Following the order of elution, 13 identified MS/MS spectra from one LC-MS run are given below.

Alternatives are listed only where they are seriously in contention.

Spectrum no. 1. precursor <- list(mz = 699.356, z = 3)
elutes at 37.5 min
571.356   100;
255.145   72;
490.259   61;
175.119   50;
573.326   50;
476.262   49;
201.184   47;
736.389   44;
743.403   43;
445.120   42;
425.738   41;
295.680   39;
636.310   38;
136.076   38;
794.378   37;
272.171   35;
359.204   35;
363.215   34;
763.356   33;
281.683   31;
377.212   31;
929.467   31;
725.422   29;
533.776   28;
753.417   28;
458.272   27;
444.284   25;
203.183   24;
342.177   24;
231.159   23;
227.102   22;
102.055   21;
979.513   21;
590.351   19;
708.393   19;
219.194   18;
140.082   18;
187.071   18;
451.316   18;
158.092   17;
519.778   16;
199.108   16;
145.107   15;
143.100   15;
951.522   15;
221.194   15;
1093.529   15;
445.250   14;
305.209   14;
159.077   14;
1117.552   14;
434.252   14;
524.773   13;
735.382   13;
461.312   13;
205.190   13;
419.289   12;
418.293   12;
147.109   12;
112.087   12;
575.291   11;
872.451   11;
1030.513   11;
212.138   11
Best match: (itraq8)-REYPESTGEGDLVSPR
Confidence: high
Intensity explained: 66%; Order not shown by the fragments: G10-D11
Fragment annotation: [(102.06, "imm. E"), (112.09, "imm. R-17"), (136.08, "imm. Y"), (158.09, "y1-17"), (159.08, "TG internal"), (175.12, "y1"), (187.07, "GE internal"), (199.11, "PE-28 internal"), (227.10, "PE internal"), (231.16, "b1^2"), (255.15, "y2-17"), (272.17, "y2"), (295.68, "b2^2"), (305.21, "whole tag"), (342.18, "y3-17"), (359.20, "y3"), (377.21, "b3^2"), (425.74, "b4^2"), (458.27, "y4"), (461.31, "b1"), (490.26, "b5^2"), (524.77, "b6-18^2"), (533.78, "b6^2"), (571.36, "y5"), (573.33, "b2-17"), (575.29, "b7-18^2"), (590.35, "b2"), (725.42, "a3"), (736.39, "b3-17"), (743.40, "y7"), (753.42, "b3"), (763.36, "b11^2"), (872.45, "y8"), (929.47, "y9"), (951.52, "a5"), (979.51, "b5"), (1030.51, "y10"), (1117.55, "y11")]

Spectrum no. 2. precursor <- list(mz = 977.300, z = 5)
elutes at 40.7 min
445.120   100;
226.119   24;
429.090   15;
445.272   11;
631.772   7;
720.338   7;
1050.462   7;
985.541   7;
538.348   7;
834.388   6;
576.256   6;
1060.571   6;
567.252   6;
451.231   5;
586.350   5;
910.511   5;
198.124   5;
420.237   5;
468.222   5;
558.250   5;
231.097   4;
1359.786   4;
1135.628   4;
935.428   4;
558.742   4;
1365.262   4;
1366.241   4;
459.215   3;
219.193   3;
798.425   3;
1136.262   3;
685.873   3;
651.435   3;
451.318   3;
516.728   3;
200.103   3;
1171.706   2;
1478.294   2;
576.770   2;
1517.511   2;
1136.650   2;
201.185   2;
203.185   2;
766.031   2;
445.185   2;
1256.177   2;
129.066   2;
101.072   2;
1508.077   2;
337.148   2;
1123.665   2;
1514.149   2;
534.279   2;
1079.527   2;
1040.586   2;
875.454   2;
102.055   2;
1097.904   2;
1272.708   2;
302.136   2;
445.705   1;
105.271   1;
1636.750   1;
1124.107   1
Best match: (itraq8)-DGGGENTDTEAQPQPQPQPPSSNK(itraq8)RPSNSTPPPTQLSK(itraq8)
Confidence: fairly high
Intensity explained: 17%; Order not shown by the fragments: G4-E5, T9-N23, K24-N28, S29-T30, P31-Q35
Fragment annotation: [(101.07, "imm. Q"), (102.06, "imm. E"), (420.24, "b1"), (451.32, "y1"), (534.28, "b3"), (538.35, "y2"), (586.35, "y8^2"), (651.44, "y3"), (720.34, "b5"), (834.39, "b6"), (935.43, "b7"), (1050.46, "b8"), (1123.67, "y15^2"), (1171.71, "y8"), (1359.79, "y10")]

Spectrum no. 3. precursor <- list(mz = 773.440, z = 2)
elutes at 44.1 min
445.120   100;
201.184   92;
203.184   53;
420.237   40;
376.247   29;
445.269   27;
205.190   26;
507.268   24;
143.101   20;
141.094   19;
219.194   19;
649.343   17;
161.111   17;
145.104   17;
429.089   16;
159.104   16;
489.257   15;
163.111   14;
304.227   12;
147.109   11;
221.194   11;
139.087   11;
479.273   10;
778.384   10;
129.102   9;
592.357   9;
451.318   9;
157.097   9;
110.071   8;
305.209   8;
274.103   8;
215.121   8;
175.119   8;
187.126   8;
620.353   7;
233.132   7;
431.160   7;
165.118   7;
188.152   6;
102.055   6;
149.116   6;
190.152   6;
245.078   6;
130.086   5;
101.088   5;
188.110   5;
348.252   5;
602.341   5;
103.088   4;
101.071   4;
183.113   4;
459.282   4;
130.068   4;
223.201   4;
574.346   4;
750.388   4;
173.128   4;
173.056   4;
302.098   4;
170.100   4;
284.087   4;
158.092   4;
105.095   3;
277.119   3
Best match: (itraq8)-ATGDEFAVK(itraq8)
Confidence: fairly high
Lower-ranked matches: (itraq8)-DSM(ox)K(itraq8)ARGR with an M+1 precursor [very low]
Different peptides fit this precursor.
Intensity explained: 11%; Order not shown by the fragments: T2-D4, F6-V8
Fragment annotation under the best match: [(102.06, "imm. E"), (305.21, "whole tag"), (348.25, "a1"), (376.25, "b1"), (451.32, "y1"), (459.28, "b2-18"), (649.34, "b4"), (750.39, "a5"), (778.38, "b5")]

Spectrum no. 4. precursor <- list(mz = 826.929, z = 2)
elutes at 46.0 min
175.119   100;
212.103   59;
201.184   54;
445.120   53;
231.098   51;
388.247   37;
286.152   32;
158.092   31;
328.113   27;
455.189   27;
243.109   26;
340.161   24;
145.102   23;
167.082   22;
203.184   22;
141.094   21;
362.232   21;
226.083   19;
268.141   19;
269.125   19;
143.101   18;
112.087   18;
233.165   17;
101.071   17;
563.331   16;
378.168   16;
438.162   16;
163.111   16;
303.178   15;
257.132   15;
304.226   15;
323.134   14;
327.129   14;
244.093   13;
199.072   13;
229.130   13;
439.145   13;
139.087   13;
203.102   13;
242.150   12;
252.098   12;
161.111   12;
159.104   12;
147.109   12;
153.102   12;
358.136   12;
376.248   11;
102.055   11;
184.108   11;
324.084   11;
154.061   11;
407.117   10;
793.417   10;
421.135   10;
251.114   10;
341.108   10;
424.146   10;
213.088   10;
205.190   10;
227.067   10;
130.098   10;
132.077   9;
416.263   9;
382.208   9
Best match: (itraq8)-TPNQDTEFLQR
Confidence: high
Intensity explained: 21%; Order not shown by the fragments: T1-D5, T6-E7
Fragment annotation: [(101.07, "imm. Q"), (102.06, "imm. E"), (112.09, "imm. R-17"), (158.09, "y1-17"), (175.12, "y1"), (286.15, "y2-17"), (303.18, "y2"), (416.26, "y3"), (563.33, "y4"), (793.42, "y6")]

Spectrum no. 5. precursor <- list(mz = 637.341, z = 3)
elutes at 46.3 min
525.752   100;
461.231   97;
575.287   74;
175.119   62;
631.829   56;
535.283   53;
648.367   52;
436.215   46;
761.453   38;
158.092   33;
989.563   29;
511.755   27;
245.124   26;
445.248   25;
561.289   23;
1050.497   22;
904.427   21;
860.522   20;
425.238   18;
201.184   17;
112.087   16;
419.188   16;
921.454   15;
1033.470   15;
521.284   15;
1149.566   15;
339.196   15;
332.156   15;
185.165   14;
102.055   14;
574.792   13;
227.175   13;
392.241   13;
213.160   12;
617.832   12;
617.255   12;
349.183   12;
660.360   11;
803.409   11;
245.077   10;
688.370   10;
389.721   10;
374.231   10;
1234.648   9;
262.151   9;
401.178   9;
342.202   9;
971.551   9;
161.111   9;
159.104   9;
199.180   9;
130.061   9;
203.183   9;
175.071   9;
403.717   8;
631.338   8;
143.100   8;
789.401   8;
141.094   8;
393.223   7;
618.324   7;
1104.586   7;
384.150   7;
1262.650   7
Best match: (itraq8)-SEREDEVLLVSSSR
Confidence: high
Intensity explained: 81%; Order not shown by the fragments: none
Fragment annotation: [(102.06, "imm. E"), (112.09, "imm. R-17"), (158.09, "y1-17"), (175.07, "SS internal"), (175.12, "y1"), (185.17, "VL-28 internal"), (199.18, "LL-28 internal"), (213.16, "VL internal"), (227.18, "LL internal"), (245.08, "ED internal"), (245.12, "y2-17"), (262.15, "y2"), (332.16, "y3-17"), (339.20, "b3^2"), (342.20, "EVL internal"), (349.18, "y3"), (392.24, "b1"), (401.18, "RED internal"), (403.72, "b4^2"), (419.19, "y4-17"), (436.22, "y4"), (461.23, "b5^2"), (521.28, "b2"), (525.75, "b6^2"), (535.28, "y5"), (575.29, "b7^2"), (631.34, "p-18^3"), (631.83, "b8^2"), (648.37, "y6"), (660.36, "b3-17"), (688.37, "b9^2"), (761.45, "y7"), (789.40, "b4-17"), (860.52, "y8"), (904.43, "b5-17"), (921.45, "b5"), (971.55, "y9-18"), (989.56, "y9"), (1033.47, "b6-17"), (1050.50, "b6"), (1104.59, "y10"), (1149.57, "b7"), (1234.65, "a8"), (1262.65, "b8")]

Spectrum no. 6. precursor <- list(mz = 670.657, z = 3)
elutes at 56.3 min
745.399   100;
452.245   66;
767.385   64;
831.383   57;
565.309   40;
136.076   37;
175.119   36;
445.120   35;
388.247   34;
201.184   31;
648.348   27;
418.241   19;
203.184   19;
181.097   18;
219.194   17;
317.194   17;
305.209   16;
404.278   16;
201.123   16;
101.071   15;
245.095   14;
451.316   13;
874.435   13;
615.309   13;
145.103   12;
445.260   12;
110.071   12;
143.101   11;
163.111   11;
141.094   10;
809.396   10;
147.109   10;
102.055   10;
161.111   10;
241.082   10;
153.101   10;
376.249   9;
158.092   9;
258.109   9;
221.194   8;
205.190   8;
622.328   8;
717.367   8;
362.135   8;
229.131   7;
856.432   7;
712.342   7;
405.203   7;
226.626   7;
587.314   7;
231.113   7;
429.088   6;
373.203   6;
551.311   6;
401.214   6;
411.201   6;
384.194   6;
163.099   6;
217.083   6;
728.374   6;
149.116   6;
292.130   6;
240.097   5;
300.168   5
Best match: (itraq8)-M(ox)YTDIQEPM(ox)FTAAR
Confidence: high
Intensity explained: 57%; Order not shown by the fragments: T3-D4, I5-E7
Fragment annotation: [(101.07, "imm. Q"), (102.06, "imm. E"), (136.08, "imm. Y"), (158.09, "y1-17"), (175.12, "y1"), (229.13, "y2-17"), (300.17, "y3-17"), (305.21, "whole tag"), (317.19, "y3"), (373.20, "y7-64^2"), (401.21, "y4-17"), (405.20, "y7^2"), (418.24, "y4"), (452.25, "b1"), (551.31, "b2-64"), (565.31, "y5"), (587.31, "a2"), (615.31, "b2"), (648.35, "y6-64"), (712.34, "y6"), (745.40, "y7-64"), (767.39, "b4-64"), (809.40, "y7"), (831.38, "b4"), (874.44, "y8-64")]

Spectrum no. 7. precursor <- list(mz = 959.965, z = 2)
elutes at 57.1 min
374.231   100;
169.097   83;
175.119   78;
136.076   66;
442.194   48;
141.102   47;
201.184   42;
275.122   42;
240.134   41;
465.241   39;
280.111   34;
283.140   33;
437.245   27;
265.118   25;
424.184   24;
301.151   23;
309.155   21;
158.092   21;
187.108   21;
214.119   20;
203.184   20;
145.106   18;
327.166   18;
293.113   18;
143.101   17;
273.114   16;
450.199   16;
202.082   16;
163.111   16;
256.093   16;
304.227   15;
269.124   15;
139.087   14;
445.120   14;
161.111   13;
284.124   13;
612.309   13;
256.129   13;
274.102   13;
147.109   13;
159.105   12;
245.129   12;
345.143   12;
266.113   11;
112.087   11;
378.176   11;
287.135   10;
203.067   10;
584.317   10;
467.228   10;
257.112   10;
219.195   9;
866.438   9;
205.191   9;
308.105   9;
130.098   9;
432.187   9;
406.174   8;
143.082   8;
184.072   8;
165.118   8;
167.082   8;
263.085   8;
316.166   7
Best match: (itraq8)-C(cam)FPAASDVNSVYER
Confidence: fairly high
Intensity explained: 38%; Order not shown by the fragments: P3-D7, V8-V11, Y12-E13
Fragment annotation: [(112.09, "imm. R-17"), (136.08, "imm. Y"), (158.09, "y1-17"), (175.12, "y1"), (240.13, "PAA internal"), (256.09, "ASD-18 internal"), (274.10, "ASD internal"), (283.14, "VNS-18 internal"), (287.14, "y2-17"), (301.15, "VNS internal"), (316.17, "FPA internal"), (327.17, "PAAS internal"), (345.14, "AASD internal"), (437.25, "a1"), (442.19, "PAASD internal"), (450.20, "y3-17"), (465.24, "b1"), (467.23, "y3"), (584.32, "a2"), (612.31, "b2"), (866.44, "y7")]

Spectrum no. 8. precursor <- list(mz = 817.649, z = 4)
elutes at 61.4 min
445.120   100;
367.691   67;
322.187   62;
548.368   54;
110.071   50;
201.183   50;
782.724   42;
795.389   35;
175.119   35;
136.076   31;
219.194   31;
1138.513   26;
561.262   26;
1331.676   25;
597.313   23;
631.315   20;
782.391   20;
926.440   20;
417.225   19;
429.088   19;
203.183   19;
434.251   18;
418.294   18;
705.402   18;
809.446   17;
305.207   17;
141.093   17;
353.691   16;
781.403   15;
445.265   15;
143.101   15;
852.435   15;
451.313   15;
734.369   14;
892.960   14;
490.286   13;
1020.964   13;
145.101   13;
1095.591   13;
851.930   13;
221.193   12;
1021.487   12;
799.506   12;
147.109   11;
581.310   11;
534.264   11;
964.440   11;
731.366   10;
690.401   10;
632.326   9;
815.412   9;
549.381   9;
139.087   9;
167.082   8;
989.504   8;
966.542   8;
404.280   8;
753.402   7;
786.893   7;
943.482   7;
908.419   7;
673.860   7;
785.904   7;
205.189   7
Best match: (itraq8)-GQVTLYEHNNELVTGNSYESPPPDFR
Confidence: fairly high
Intensity explained: 32%; Order not shown by the fragments: G1-Q2, V3-T4, L5-Y6, H8-N9, N10-E11, V13-E19, S20-P21, P23-D24
Fragment annotation: [(110.07, "imm. H"), (136.08, "imm. Y"), (175.12, "y1"), (305.21, "whole tag"), (322.19, "y2"), (490.29, "b2"), (534.26, "y4"), (631.32, "y5"), (632.33, "y5 M+1"), (673.86, "b9^2"), (690.40, "b4"), (786.89, "b11-17^2"), (795.39, "b11^2"), (815.41, "y7"), (851.93, "b12^2"), (852.44, "b12^2 M+1"), (892.96, "b13-17^2"), (926.44, "y8-18"), (943.48, "b14-17^2"), (966.54, "b6"), (1095.59, "b7")]

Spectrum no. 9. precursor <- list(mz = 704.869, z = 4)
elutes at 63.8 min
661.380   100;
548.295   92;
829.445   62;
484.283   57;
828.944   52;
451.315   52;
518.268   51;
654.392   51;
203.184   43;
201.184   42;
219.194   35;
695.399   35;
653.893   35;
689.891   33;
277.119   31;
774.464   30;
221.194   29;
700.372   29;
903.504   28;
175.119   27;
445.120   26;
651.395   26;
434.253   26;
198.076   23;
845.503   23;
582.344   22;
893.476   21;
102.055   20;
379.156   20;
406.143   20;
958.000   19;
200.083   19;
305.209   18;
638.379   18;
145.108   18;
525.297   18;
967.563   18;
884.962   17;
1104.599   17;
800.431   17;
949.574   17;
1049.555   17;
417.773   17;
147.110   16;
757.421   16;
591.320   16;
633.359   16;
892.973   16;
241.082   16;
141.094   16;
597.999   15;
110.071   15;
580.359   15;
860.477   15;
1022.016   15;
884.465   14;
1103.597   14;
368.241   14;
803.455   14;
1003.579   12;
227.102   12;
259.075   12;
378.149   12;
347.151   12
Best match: (itraq8)-ENLLEEQGSIALRQGQIDNQTR
Confidence: fairly high
Intensity explained: 38%; Order not shown by the fragments: S9-I10, A11-D18, N19-T21
Fragment annotation: [(102.06, "imm. E"), (175.12, "y1"), (305.21, "whole tag"), (434.25, "b1"), (518.27, "y4"), (548.30, "b2"), (661.38, "b3"), (700.37, "y12^2"), (774.46, "b4"), (800.43, "y14^2"), (828.94, "y15^2"), (829.45, "y15^2 M+1"), (884.47, "y16-17^2"), (884.96, "y16-17^2 M+1"), (892.97, "y16^2"), (893.48, "y16^2 M+1"), (903.50, "b5"), (1022.02, "y18^2")]

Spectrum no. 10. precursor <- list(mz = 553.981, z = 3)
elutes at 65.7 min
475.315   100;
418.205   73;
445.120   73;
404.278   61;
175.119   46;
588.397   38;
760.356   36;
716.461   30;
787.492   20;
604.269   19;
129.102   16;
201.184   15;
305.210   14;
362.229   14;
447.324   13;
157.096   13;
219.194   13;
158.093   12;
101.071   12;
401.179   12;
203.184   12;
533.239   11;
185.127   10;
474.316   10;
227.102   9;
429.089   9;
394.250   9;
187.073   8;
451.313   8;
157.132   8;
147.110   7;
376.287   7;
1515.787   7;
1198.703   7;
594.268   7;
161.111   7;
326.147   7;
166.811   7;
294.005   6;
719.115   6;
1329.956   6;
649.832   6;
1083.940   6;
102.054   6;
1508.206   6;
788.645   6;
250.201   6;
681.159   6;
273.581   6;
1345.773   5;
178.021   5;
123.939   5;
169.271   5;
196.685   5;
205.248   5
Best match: (itraq8)-VALQALGVADGGER
Confidence: high
Intensity explained: 65%; Order not shown by the fragments: G7-V8, G11-E13
Fragment annotation: [(101.07, "imm. Q"), (102.05, "imm. E"), (129.10, "GV-28 internal"), (157.10, "GV internal"), (157.13, "AL-28 internal"), (158.09, "y1-17"), (175.12, "y1"), (185.13, "AL internal"), (187.07, "AD internal"), (305.21, "whole tag"), (376.29, "a1"), (401.18, "y4-17"), (404.28, "b1"), (418.21, "y4"), (447.32, "a2"), (475.32, "b2"), (533.24, "y5"), (588.40, "b3"), (604.27, "y6"), (716.46, "b4"), (760.36, "y8"), (787.49, "b5")]

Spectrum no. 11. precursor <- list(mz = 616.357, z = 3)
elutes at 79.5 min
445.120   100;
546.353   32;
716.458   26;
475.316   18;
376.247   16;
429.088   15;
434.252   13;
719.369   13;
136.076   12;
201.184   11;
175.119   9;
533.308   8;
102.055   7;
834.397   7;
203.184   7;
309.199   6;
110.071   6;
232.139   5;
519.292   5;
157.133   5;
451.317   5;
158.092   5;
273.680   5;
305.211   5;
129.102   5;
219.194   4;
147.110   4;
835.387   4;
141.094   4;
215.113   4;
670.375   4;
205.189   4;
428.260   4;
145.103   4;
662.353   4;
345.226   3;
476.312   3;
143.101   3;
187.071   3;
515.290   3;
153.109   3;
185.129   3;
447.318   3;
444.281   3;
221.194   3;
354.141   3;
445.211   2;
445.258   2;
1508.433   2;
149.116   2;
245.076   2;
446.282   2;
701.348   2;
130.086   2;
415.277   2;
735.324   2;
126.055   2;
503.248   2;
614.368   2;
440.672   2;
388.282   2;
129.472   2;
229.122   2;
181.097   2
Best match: (itraq8)-AVAAVLALDGESTLGR
Confidence: high
Intensity explained: 40%; Order not shown by the fragments: A4-V5, L6-L8
Fragment annotation: [(102.06, "imm. E"), (158.09, "y1-17"), (175.12, "y1"), (215.11, "y2-17"), (232.14, "y2"), (305.21, "whole tag"), (345.23, "y3"), (376.25, "b1"), (428.26, "y4-18"), (446.28, "y4"), (447.32, "a2"), (475.32, "b2"), (476.31, "b2 M+1"), (515.29, "y5-18"), (533.31, "y5"), (546.35, "b3"), (662.35, "y6"), (701.35, "y7-18"), (716.46, "b5"), (719.37, "y7"), (834.40, "y8"), (835.39, "y8 M+1")]

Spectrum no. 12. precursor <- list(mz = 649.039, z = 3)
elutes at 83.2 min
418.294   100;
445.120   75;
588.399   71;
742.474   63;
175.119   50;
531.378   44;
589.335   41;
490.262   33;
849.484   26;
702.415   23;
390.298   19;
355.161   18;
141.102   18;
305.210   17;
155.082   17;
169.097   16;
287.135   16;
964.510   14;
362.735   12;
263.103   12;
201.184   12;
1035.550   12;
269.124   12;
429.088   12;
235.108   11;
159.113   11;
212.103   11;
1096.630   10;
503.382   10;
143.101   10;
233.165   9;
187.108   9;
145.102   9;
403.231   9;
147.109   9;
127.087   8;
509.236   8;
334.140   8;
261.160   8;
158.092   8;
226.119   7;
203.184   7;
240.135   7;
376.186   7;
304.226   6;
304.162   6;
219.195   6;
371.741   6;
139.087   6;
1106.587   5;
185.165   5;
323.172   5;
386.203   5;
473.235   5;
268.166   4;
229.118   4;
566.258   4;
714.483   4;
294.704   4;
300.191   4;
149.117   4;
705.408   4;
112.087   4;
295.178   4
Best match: (itraq8)-LLGPGPAADFLVSVER
Confidence: high
Intensity explained: 79%; Order not shown by the fragments: P4-G5
Fragment annotation: [(112.09, "imm. R-17"), (127.09, "GP-28 internal"), (141.10, "PA-28 internal"), (155.08, "GP internal"), (158.09, "y1-17"), (159.11, "VS-28 internal"), (169.10, "PA internal"), (175.12, "y1"), (187.11, "VS internal"), (212.10, "GPG internal"), (226.12, "GPA internal"), (229.12, "VE internal"), (233.17, "FL-28 internal"), (235.11, "DF-28 internal"), (240.14, "PAA internal"), (261.16, "FL internal"), (263.10, "DF internal"), (268.17, "LGP internal"), (287.14, "y2-17"), (300.19, "LVS internal"), (304.16, "y2"), (305.21, "whole tag"), (323.17, "PGPA internal"), (334.14, "ADF internal"), (355.16, "PAAD internal"), (376.19, "DFL internal"), (386.20, "y3-17"), (390.30, "a1"), (403.23, "y3"), (418.29, "b1"), (473.24, "y4-17"), (490.26, "y4"), (503.38, "a2"), (509.24, "PGPAAD internal"), (531.38, "b2"), (588.40, "b3"), (589.34, "y5"), (702.42, "y6"), (714.48, "a5"), (742.47, "b5"), (849.48, "y7"), (964.51, "y8"), (1035.55, "y9"), (1096.63, "b9"), (1106.59, "y10")]

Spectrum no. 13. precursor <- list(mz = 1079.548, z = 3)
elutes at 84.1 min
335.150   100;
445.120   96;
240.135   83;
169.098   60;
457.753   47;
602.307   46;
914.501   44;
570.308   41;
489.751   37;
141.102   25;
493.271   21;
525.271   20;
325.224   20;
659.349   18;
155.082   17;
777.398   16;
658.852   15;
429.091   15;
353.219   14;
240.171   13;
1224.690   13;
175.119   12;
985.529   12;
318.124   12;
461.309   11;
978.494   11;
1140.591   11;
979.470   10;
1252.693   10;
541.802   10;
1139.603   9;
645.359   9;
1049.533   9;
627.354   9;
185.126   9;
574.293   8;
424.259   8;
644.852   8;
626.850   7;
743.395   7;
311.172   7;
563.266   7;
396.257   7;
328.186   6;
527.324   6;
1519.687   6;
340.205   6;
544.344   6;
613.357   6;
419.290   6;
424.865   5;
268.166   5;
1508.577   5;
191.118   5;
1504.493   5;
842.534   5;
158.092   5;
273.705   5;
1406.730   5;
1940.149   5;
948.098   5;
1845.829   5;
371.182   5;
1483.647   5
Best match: (itraq8)-RM(ox)PGTDAPGIPAALAFGSQVSDTLLDC(cam)R
Confidence: fairly high
Intensity explained: 49%; Order not shown by the fragments: M2-D6, P8-G9, P11-V20, S21-D22, T23-L24, L25-D26
Fragment annotation: [(158.09, "y1-17"), (175.12, "y1"), (240.14, "PAA internal"), (268.17, "PGI internal"), (318.12, "y2-17"), (335.15, "y2"), (353.22, "IPAA internal"), (424.26, "PAALA internal"), (461.31, "b1"), (489.75, "b6^2"), (525.27, "b7^2"), (544.34, "b2-64"), (563.27, "y4"), (602.31, "b9^2"), (658.85, "b10^2"), (659.35, "b10^2 M+1"), (777.40, "y6"), (914.50, "b6-64"), (978.49, "b6"), (979.47, "y8"), (985.53, "b7-64"), (1049.53, "b7"), (1139.60, "b9-64"), (1140.59, "b9-64 M+1"), (1252.69, "b10-64")]

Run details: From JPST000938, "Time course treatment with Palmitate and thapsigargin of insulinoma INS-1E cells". The material is from Rattus rattus. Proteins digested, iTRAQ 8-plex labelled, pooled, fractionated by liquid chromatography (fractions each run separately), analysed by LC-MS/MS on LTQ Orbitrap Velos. For digestion, trypsin was used. Instrument used: LTQ Orbitrap Velos. Fragmentation used: HCD.